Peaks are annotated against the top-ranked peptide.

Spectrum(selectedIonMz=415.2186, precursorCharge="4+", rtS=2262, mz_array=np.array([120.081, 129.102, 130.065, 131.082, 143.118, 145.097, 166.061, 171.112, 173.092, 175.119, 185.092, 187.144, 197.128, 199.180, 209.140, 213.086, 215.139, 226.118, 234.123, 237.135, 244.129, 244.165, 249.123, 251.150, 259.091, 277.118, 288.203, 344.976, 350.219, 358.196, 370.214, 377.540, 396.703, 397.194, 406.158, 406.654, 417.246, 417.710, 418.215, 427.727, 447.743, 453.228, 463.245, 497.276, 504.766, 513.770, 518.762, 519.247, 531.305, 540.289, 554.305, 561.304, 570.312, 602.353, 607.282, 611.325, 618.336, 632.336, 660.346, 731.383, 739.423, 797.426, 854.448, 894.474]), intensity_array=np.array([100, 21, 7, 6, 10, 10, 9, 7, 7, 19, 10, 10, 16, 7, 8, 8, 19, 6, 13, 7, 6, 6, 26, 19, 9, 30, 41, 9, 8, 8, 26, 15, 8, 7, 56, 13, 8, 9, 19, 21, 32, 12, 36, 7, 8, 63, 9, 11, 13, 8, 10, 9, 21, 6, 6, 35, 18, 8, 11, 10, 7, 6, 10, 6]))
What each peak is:
120.081	immonium F
145.097	internal TA-CO
173.092	internal TA
175.119	y1
187.144	internal LT-CO
197.128	internal LT-H2O
215.139	internal LT
244.129	internal DK
249.123	a2
259.091	internal EE
277.118	b2
288.203	y2
370.214	y6++
406.158	b3
417.246	y3
427.727	y7++
463.245	y8++
504.766	y9-H2O++
513.770	y9++
519.247	b4
554.305	y4
561.304	y10-H2O++
570.312	y10++
611.325	y5
618.336	y11-NH3++
739.423	y6
854.448	y7
Peptide call: FEEILTADKGHEIR (near certain, 99%)
Modifications: none | Error: -1.1 ppm | Intensity explained: 63% | Protein match: L-aspartate--glyoxylate aminotransferase (bhcA, A1B8Z3) | Position in protein: 121-134 | Species: Paracoccus denitrificans | Precursor neutral mass: 1656.845 Da | Stretches of unproven order: F1-E2
Probably co-isolated: IHVPGSLHDIR (3+, m/z 415.23): b2 251.150, b3 350.219, y4 540.289, y7 797.426, y8 894.474

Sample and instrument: organism=Paracoccus denitrificans SD1. Sample details: material: cells. Proteins were cut into peptides with trypsin. Fragmentation by HCD; spectra measured on Orbitrap Exploris 480.